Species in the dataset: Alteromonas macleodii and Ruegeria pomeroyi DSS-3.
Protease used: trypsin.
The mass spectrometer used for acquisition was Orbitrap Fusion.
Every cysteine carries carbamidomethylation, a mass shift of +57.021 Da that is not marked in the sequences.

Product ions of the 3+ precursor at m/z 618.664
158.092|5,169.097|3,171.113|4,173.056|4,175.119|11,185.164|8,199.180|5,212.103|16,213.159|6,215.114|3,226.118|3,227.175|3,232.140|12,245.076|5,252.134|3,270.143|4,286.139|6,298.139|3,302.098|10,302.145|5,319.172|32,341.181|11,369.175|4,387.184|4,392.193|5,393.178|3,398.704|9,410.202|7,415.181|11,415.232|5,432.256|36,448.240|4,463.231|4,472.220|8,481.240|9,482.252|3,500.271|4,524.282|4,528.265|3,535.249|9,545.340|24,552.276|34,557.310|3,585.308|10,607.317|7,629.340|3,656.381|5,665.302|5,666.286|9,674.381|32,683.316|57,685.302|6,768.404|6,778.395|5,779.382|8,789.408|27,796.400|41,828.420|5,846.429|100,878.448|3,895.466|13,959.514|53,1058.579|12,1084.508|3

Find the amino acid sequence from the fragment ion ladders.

The precursor ion (m/z 618.664, charge 3+) has a neutral mass of 1852.970 Da.

y ions: C-terminus first, starting mass water plus a proton (19.018):
y1 175.119: +156.101 = R
y2 232.140: +57.021 = G
y3 319.172: +87.032 = S
y4 432.256: +113.084 = L/I
y5 545.340: +113.084 = L/I
y6 674.381: +129.041 = E
y7 789.408: +115.027 = D
y8 846.429: +57.021 = G
y9 959.514: +113.085 = L/I
y10 1058.579: +99.065 = V
Beyond the last y ion, up to the whole peptide (MH+): 795.40 = a gap, left open

b ions, from the N-terminus, starting at a proton (1.007):
b2 212.103: +211.096 = possibly N + P
b4 410.202: +198.099 = possibly P + T
b5 481.240: +71.038 = A
b6 552.276: +71.036 = A
b7 683.316: +131.040 = M
b8 796.400: +113.084 = L/I
b9 895.466: +99.066 = V

Result: [211.096][198.099]AAMLVLGDELLSGR, incomplete where a mass is shown. Each L may be isoleucine.

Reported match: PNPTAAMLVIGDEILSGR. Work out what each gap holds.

PN accounts for the 211.096 gap (calc. 211.096).
PT accounts for the 198.099 gap (calc. 198.100).
Peptide mass: 1852.972 Da (calculated).

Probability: 99%
Interpreted peaks: 158.092: y(1)-NH3, 171.113: IG internal, 173.056: GD internal, 175.119: y(1), 185.164: LV-CO internal, 199.180: IL-CO internal, 212.103: b(2), 213.159: LV internal, 215.114: y(2)-NH3, 227.175: IL internal, 232.140: y(2), 245.076: DE internal, 252.134: PTA-H2O internal, 270.143: PTA internal, 286.139: IGD internal, 302.098: GDE internal, 302.145: y(3)-NH3, 319.172: y(3), 341.181: PTAA internal, 392.193: b(4)-H2O, 393.178: b(4)-NH3, 410.202: b(4), 415.181: IGDE internal, 415.232: y(4)-NH3, 432.256: y(4), 463.231: b(5)-H2O, 472.220: PTAAM internal, 481.240: b(5), 524.282: a(6), 535.249: b(6)-NH3, 545.340: y(5), 552.276: b(6), 585.308: PTAAML internal, 665.302: b(7)-H2O, 666.286: b(7)-NH3, 674.381: y(6), 683.316: b(7), 768.404: a(8), 778.395: b(8)-H2O, 789.408: y(7), 796.400: b(8), 828.420: y(8)-H2O, 846.429: y(8), 878.448: b(9)-NH3, 895.466: b(9), 959.514: y(9), 1058.579: y(10)